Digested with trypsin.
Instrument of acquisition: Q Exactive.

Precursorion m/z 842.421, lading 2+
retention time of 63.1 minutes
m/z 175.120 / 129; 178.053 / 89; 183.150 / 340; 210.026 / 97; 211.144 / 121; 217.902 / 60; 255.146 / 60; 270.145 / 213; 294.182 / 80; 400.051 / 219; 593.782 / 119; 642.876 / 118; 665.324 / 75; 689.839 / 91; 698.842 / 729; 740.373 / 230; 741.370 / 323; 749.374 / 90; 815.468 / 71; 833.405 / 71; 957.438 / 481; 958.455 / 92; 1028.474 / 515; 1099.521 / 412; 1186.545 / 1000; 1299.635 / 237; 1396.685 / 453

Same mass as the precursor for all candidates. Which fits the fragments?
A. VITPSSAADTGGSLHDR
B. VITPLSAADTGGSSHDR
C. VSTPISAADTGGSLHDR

C, i.e. VSTPISAADTGGSLHDR. The counts of b and y ions that match are 7 for A, 1 for B and 11 for C.

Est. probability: 0.99
Fragment annotation:
1186.545  y12
698.842  y14^2+
1028.474  y10
957.438  y9
1396.685  y14
1099.521  y11
183.150  int. PI-28
741.370  y7
1299.635  y13
740.373  y15-18^2+
270.145  b3-18
175.120  y1
211.144  int. PI
593.782  y12^2+
689.839  y14-18^2+
749.374  y15^2+
833.405  parent-18^2+